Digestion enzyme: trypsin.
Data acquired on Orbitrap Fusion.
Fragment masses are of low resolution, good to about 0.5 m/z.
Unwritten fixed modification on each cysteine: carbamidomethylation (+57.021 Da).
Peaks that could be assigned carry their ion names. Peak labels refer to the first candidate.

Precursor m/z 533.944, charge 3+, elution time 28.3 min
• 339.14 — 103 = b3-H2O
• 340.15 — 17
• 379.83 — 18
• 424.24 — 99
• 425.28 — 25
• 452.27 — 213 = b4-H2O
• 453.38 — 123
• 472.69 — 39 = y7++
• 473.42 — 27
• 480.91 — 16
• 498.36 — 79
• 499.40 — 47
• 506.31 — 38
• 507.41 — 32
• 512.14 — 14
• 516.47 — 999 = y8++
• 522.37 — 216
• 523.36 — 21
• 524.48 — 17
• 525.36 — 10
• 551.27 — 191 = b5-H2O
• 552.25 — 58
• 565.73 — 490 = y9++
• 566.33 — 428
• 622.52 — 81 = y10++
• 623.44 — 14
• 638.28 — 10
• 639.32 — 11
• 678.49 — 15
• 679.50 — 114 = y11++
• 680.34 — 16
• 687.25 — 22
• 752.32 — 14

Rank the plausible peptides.
1. ELNLVSWNDREPK	99%

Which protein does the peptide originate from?
PC4/YdbC family ssDNA-binding protein (B2M23_20040, A0AAC9QYF4), residues 24 to 36.

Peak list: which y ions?
y7, y8, y9, y10 and y11.